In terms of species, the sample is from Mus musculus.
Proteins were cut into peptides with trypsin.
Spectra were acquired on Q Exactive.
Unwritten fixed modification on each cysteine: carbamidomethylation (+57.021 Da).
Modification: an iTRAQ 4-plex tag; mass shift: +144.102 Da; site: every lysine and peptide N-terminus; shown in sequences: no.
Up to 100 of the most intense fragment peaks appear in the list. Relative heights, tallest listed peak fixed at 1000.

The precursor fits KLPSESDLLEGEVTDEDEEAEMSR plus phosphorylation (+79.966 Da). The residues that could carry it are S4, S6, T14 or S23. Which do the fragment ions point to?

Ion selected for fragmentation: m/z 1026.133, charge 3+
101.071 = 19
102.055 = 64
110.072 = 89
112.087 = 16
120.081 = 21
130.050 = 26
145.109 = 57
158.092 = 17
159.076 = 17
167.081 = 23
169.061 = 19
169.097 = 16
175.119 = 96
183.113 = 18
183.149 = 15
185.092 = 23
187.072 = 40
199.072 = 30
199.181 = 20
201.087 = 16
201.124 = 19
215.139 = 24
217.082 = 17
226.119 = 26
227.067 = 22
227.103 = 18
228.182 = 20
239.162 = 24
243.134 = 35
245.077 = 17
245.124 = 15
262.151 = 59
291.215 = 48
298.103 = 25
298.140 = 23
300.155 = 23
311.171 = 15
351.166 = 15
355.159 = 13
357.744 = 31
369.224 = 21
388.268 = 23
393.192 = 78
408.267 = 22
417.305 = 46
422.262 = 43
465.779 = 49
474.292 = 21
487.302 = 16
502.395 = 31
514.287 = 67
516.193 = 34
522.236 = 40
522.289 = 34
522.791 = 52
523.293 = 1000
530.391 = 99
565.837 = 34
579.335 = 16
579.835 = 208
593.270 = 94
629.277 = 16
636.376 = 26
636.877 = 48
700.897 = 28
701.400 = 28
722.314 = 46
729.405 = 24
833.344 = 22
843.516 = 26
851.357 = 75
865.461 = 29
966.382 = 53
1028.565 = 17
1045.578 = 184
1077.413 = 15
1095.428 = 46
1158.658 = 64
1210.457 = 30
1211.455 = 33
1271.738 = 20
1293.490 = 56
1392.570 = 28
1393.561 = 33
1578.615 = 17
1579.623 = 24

Site: T14. Peptide: KLPSESDLLEGEVT[+79.9663]DEDEEAEMSR. The fragment evidence, b(7)++ at 523.293, b(8)++ at 579.835 and b(7) at 1045.578, agrees with T14 but not with S6. With the modification on T14 there is a fit to y(3) at 393.192, y(5) at 593.270 and y(7) at 851.357; with it on S23 there is not. It is T14, and not S4, that fits b(7)++ at 523.293, b(8)++ at 579.835 and b(7) at 1045.578.

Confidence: 0.99
Peaks accounted for: 175.119 -> y(1) | 262.151 -> y(2) | 393.192 -> y(3) | 522.236 -> y(4) | 593.270 -> y(5) | 722.314 -> y(6) | 851.357 -> y(7) | 966.382 -> y(8) | 1095.428 -> y(9) | 1210.457 -> y(10) | 417.305 -> b(1) | 530.391 -> b(2) | 357.744 -> b(4)++ | 843.516 -> b(5) | 422.262 -> b(5)++ | 465.779 -> b(6)++ | 1045.578 -> b(7) | 523.293 -> b(7)++ | 1158.658 -> b(8) | 579.835 -> b(8)++ | 1271.738 -> b(9) | 636.376 -> b(9)++ | 700.897 -> b(10)++ | 729.405 -> b(11)++ | 158.092 -> y(1)-NH3 | 245.124 -> y(2)-NH3 | 833.344 -> y(7)-H2O | 1077.413 -> y(9)-H2O | 1293.490 -> y(11)-H3PO4 | 1392.570 -> y(12)-H3PO4 | 1578.615 -> y(14)-H3PO4 | 514.287 -> b(7)-H2O++ | 502.395 -> a(2) | 159.076 -> internal EG-CO | 167.081 -> internal PS-H2O | 169.061 -> internal EG-H2O | 185.092 -> internal PS | 187.072 -> internal EG | 199.072 -> internal SE-H2O | 201.087 -> internal EA | 215.139 -> internal LE-CO | 217.082 -> internal SE | 227.067 -> internal DE-H2O | 243.134 -> internal LE | 245.077 -> internal DE | 300.155 -> internal LEG | 516.193 -> internal PSESD | 629.277 -> internal PSESDL | 102.055 -> immonium E | 112.087 -> immonium R-NH3 | 145.109 -> intact tag | 701.400 -> b(10)++ 13C | 1211.455 -> y(10) 13C | 1579.623 -> y(14)-H3PO4 13C